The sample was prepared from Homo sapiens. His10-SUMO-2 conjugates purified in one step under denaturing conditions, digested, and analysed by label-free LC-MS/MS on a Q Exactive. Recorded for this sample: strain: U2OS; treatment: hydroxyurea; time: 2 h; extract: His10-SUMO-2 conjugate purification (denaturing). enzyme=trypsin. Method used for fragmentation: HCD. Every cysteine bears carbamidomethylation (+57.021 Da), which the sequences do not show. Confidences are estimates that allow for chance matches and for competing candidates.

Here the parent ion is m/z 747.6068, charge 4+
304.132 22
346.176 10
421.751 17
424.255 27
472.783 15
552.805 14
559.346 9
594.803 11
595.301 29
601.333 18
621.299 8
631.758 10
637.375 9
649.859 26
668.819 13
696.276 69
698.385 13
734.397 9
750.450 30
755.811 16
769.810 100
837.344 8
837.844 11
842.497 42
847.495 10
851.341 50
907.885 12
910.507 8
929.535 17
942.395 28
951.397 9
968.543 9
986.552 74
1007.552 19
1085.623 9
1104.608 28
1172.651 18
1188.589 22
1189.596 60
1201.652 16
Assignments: y8++ (421.751) | y5 (559.346) | b11++ (631.758) | b12++ (696.276) | b13++ (769.810) | y8 (842.497) | b14++ (851.341) | b15++ (907.885) | y9 (929.535) | b16-H2O++ (942.395) | b16++ (951.397) | y10-H2O (968.543) | y10 (986.552) | y11 (1085.623) | y12 (1172.651)
Best candidate: NINDHHSEADEEFYLSVGSPSVLLDAK as its M+1 isotope - 0.90
PTMs: none
Chemical formula: C130H196N34O47
Calculated mass: 2985.3992 Da
Backbone bonds with an ion: 10 of 26
Taxon: Homo sapiens
Order not fixed by the main ion series: N1-E11, P20-V22, L23-K27
Apparently also in the isolation window: GPQQLLLPPPPPPPPAAALDGAK [z=3] - b7 (750.450) | y11 (1007.552) | y12 (1104.608) | y13 (1201.652)